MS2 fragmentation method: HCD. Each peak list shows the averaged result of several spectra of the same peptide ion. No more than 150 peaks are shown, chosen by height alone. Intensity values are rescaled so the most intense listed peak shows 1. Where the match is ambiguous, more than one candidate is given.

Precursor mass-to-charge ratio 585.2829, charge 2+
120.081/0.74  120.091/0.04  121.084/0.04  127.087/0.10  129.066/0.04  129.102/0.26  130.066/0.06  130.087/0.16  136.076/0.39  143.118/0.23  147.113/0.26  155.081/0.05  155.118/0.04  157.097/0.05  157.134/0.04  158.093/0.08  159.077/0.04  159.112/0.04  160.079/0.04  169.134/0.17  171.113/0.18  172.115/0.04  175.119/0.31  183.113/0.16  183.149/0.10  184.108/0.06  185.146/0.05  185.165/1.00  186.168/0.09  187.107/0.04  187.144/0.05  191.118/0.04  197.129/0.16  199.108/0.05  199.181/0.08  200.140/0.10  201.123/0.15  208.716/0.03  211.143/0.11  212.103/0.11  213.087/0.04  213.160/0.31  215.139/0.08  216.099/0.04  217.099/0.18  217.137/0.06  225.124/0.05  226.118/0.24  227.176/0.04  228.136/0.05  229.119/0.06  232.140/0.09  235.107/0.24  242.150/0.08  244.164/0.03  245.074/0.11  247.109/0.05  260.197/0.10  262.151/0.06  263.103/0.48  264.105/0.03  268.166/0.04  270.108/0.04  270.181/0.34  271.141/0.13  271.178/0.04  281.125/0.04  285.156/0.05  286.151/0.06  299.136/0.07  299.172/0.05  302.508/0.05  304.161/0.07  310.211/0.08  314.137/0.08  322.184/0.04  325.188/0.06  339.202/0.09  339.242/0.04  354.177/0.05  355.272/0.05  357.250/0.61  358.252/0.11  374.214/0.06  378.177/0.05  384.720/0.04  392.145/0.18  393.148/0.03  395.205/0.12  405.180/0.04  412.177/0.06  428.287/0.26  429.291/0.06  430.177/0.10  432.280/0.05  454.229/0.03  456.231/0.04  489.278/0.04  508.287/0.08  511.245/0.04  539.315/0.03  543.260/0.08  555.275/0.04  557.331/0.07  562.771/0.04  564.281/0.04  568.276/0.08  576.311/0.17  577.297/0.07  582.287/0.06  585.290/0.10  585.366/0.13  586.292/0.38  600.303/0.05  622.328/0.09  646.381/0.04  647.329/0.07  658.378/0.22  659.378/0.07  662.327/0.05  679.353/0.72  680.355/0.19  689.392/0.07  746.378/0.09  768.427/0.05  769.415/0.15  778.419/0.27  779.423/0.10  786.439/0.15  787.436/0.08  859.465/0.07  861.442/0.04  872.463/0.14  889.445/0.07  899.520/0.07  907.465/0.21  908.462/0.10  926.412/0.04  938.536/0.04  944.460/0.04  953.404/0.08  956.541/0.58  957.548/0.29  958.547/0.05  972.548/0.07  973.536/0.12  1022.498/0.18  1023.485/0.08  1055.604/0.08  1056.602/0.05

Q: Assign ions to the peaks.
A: 175.12 y1 +R, 232.14 y2 +G, 395.21 y3 +Y, 508.29 y4 +L, 622.33 y5 +N, 679.35 y6 +G, 778.42 y7 +V, 907.47 y8 +E, 1022.50 y9 +D, 263.10 b2 +FD, 392.15 b3 +E, 158.09 y1-NH3, 378.18 y3-NH3, 662.33 y6-NH3, 889.45 y8-H2O, 235.11 a2, 585.29 precursor²⁺, 271.14 internal-VGN, 285.16 internal-GNL, 120.08 imm F, 136.08 imm Y, 121.08 imm F isotope, 264.11 b2 isotope, 393.15 b3 isotope, 680.36 y6 isotope, 779.42 y7 isotope, 908.46 y8 isotope, 1023.49 y9 isotope

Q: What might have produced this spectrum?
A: FDEVGNLYGR (very strong)

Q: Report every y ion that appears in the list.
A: y1, y2, y3, y4, y5, y6, y7, y8 and y9.

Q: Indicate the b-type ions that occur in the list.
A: b2 and b3.

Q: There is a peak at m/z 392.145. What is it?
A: m/z 392.145, ion b3, the first 3 residues (FDE), charge 1+.